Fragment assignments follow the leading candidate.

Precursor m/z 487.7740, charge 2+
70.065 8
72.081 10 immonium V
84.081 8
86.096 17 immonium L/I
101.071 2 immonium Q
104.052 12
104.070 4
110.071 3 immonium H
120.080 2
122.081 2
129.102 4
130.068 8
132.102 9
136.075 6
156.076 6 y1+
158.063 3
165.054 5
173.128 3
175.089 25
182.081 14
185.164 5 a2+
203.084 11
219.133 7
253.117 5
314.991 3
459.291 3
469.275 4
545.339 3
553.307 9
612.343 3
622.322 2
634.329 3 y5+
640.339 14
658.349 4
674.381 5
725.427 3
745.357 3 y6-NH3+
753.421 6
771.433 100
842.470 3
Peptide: VIQHVLEH
Posterior probability: 85%
Also possible: something else (15%)
Molecular formula: C44H71N13O12
Share of listed intensity explained: 14%
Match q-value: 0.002
Order not shown by the fragments: V1-Q3, H4-E7

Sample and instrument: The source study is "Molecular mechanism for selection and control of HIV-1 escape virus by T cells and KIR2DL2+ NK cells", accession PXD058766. Species in the dataset: Homo sapiens and Human immunodeficiency virus 1. Experimental condition: strain: CD4.221-C*12:02; material: B lymphoblastoid cells; treatment: HIV-1 NL4-3 infection; genotype: virus wild type; time: 3 days post infection; extract: HLA class I peptides (W6/32 immunoprecipitation); fraction: even fraction pool. Prep note: protease digestion skipped. MS used: Q Exactive HF.